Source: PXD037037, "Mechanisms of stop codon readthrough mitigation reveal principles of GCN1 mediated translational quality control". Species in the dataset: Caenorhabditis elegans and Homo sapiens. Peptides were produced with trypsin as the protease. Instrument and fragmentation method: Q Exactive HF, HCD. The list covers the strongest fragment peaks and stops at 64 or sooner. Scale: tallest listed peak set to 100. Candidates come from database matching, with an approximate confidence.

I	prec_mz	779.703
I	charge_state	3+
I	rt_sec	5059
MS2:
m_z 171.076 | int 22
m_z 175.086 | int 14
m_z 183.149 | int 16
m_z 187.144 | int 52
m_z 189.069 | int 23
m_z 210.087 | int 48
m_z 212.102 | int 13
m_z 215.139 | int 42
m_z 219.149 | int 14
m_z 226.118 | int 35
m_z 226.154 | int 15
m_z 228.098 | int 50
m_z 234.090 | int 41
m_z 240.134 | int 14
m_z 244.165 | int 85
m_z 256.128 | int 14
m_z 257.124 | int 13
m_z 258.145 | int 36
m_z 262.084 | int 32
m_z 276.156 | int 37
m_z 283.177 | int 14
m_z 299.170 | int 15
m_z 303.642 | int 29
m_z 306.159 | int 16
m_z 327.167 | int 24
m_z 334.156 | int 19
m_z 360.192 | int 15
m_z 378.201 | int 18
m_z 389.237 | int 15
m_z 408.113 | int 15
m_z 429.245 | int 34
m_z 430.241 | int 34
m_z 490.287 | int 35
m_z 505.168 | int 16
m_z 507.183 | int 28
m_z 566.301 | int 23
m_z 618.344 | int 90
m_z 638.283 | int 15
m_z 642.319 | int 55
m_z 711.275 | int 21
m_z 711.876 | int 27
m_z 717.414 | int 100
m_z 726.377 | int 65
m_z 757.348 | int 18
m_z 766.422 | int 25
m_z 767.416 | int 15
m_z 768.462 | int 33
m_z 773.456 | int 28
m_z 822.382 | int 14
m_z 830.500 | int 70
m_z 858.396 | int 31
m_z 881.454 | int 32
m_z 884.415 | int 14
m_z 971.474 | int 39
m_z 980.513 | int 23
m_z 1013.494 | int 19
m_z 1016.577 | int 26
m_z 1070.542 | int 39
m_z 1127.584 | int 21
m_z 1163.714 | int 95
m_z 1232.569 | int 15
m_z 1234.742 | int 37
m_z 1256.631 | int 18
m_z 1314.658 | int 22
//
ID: ASSVFWQQM[+15.9949]EFVDSLHGQPK
Confidence: 90%
PTMs: oxidation on M9 | Elemental formula: C105H153N27O32S | Theoretical neutral mass: 2336.0896 Da | Matched intensity: 19% | Cleavages seen: 8 of 19 | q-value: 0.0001 | From protein: Metalloendopeptidase OMA1, mitochondrial (OMA1, Q96E52) | Position in protein: 412-431 | Order not shown by the fragments: A1-M9, S14-L15, G17-Q18, P19-K20
Annotation: 244.165: y2; 228.098: b3-H2O; 429.245: y4; 881.454: y8; 766.422: y7; 327.167: b4-H2O; 566.301: y5; 980.513: y9; 1127.584: y10; 757.348: y13-H2O(2+); 1256.631: y11; 226.154: y2-H2O